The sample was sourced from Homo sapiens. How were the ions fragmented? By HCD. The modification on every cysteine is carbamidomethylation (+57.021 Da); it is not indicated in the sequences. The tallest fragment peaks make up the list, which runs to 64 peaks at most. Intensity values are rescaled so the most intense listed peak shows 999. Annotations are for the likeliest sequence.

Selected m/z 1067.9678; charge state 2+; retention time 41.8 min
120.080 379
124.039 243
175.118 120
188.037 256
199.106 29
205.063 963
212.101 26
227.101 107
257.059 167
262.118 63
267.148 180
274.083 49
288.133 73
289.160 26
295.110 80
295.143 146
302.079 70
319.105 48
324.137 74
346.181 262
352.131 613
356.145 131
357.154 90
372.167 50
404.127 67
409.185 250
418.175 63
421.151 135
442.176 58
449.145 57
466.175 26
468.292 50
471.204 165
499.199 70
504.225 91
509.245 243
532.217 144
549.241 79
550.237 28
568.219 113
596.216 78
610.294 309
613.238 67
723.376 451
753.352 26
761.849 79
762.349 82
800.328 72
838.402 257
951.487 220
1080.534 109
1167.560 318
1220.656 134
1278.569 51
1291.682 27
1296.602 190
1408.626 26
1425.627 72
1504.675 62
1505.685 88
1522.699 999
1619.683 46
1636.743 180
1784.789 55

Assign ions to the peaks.
m/z 175.118: y(1)
m/z 289.160: y(2)
m/z 346.181: y(3)
m/z 509.245: y(4)
m/z 610.294: y(5)
m/z 723.376: y(6)
m/z 838.402: y(7)
m/z 951.487: y(8)
m/z 1080.534: y(9)
m/z 1167.560: y(10)
m/z 1296.602: y(11)
m/z 1522.699: y(13)
m/z 761.849: y(13)^2
m/z 1636.743: y(14)
m/z 205.063: b(2)
m/z 352.131: b(3)
m/z 499.199: b(4)
m/z 613.238: b(5)
m/z 1408.626: y(12)-NH3
m/z 1504.675: y(13)-H2O
m/z 288.133: b(3)-CH4SO
m/z 549.241: b(5)-CH4SO
m/z 596.216: b(5)-NH3
m/z 324.137: a(3)
m/z 471.204: a(4)
m/z 199.106: int PE-CO
m/z 212.101: int NP
m/z 227.101: int PE
m/z 262.118: int FN
m/z 267.148: int FF-CO
m/z 295.110: int M(ox)F
m/z 295.143: int FF
m/z 356.145: int PEE
m/z 409.185: int FFN
m/z 442.176: int M(ox)FF
m/z 120.080: imm. F
m/z 762.349: y(13)^2 M+1
m/z 1505.685: y(13)-H2O M+1

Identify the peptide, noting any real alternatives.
{"GM(ox)FFNPEESELDLTYGNR": 0.99}

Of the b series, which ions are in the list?
b2, b3, b4 and b5.

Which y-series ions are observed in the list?
y1, y2, y3, y4, y5, y6, y7, y8, y9, y10, y11, y13 and y14.